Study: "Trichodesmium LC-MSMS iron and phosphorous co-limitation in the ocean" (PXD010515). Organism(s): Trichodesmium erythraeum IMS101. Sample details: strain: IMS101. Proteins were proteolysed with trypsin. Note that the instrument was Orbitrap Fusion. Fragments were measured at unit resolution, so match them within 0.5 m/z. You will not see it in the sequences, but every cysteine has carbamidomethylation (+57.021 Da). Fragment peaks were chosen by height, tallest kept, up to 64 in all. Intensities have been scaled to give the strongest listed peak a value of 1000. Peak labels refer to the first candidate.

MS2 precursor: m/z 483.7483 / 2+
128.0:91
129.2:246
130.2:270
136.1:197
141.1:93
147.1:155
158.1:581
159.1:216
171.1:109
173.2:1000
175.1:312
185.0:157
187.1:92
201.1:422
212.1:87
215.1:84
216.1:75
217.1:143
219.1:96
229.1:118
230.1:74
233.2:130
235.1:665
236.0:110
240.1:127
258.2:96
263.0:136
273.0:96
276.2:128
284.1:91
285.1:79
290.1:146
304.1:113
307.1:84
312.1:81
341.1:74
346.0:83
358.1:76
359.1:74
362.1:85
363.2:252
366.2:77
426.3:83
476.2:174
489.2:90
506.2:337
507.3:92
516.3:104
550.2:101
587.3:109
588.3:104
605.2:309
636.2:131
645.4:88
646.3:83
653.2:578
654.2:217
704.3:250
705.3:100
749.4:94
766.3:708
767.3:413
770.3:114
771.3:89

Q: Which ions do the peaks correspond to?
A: y1 +R = 175.1, y2 +D = 290.1, y4 +SE = 506.2, y5 +F = 653.2, y6 +I = 766.3, b2 +SI = 201.1, y1-NH3 = 158.1, y5-NH3 = 636.2, a2 = 173.2, y4 iso1 = 507.3, y5 iso1 = 654.2, y6 iso1 = 767.3

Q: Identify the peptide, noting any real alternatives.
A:
#1 SIIFSEDR (0.99)